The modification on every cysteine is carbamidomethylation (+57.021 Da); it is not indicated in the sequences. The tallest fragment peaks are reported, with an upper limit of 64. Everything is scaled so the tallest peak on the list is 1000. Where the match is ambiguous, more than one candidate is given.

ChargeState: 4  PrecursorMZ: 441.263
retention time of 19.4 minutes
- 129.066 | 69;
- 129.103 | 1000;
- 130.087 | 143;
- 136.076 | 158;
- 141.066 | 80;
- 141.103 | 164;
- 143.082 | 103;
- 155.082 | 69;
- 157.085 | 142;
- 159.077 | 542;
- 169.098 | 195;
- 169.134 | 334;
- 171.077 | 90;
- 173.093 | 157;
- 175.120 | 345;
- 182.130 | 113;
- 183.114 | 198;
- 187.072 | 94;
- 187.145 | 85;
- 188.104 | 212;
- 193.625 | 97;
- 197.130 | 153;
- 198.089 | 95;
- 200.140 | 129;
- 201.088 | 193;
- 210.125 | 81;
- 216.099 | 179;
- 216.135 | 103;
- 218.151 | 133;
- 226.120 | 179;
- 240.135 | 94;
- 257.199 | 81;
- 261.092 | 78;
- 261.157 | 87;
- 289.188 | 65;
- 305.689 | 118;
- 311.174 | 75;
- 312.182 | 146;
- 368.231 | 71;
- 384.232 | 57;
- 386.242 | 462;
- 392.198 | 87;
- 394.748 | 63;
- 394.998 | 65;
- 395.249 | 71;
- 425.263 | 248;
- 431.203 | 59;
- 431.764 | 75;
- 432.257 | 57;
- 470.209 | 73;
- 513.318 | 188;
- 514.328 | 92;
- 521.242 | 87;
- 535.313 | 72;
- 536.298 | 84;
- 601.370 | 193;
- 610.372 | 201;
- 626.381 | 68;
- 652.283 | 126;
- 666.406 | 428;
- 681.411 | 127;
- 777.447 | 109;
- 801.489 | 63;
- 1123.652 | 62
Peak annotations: 218.151 (y2 +AK), 289.188 (y3 +A), 386.242 (y4 +P), 193.625 (y4^2+), 601.370 (y6 +SK), 801.489 (y8 +SI), 1123.652 (y12), 626.381 (y13^2+ +K), 394.748 (y16^4+ +PVK), 187.072 (b2 +DA), 129.103 (y1-H2O), 130.087 (y1-NH3), 200.140 (y2-H2O), 368.231 (y4-H2O), 159.077 (a2), 226.120 (internal PAG), 240.135 (internal PAA), 394.998 (y16^4+ isotope), 395.249 (y16^4+ 2nd isotope)
Best hit: DAPVKKPAGPSISKPAAK (near certain, 99%)
Modifications: none | Formula: C79H136N22O23 | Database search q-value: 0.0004 | Source protein: Myosin light chain 6B (Myl6b, Q8CI43) | Protein positions: 6-23 | Precursor neutral mass: 1761.023 Da

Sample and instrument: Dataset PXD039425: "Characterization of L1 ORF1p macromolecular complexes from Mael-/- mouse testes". The sample is from Mus musculus. Protein cleavage by trypsin. For these measurements the instrument was Q Exactive and fragmentation was done by HCD.